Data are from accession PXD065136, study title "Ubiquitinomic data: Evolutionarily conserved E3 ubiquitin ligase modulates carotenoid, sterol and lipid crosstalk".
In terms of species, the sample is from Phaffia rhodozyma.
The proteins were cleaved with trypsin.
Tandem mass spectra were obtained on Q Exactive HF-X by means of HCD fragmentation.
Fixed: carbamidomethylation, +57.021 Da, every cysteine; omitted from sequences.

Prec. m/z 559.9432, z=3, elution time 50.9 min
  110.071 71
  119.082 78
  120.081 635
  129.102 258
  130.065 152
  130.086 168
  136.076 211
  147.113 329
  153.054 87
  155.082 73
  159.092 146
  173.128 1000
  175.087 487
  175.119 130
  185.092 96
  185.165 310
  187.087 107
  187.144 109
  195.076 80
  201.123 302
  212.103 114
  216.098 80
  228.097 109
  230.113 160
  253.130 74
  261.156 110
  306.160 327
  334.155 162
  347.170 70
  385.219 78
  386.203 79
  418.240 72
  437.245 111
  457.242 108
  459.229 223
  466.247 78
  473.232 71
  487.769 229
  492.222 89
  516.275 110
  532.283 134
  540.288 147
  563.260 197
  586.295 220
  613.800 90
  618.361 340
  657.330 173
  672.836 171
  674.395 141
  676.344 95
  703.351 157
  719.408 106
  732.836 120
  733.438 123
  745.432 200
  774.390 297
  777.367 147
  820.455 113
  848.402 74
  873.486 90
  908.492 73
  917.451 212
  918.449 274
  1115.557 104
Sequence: FWTQNNIAYHQQK (99%)
Mods: none | Theoretical neutral mass: 1676.8059 Da | Explained intensity: 33% | Protein match: Uncharacterized protein family UPF0671 (A0A0F7SIY0) | Location: 140-152 | Residues the ladder does not order: F1-W2, T3-Q4, N5-I7, H10-Q12
Peaks accounted for:
ion	m/z
imm(F)	120.081
y1	147.113
a2	306.160
y6	774.390
y1-H2O	129.102
imm(Y)	136.076
b4	563.260
y11(2+)	672.836
y1-NH3	130.086
b2	334.155
y5	703.351
y4	540.288
imm(W)	159.092
y9	1115.557
y10-NH3(2+)	613.800
y3-NH3	386.203
y3-H2O	385.219
imm(H)	110.071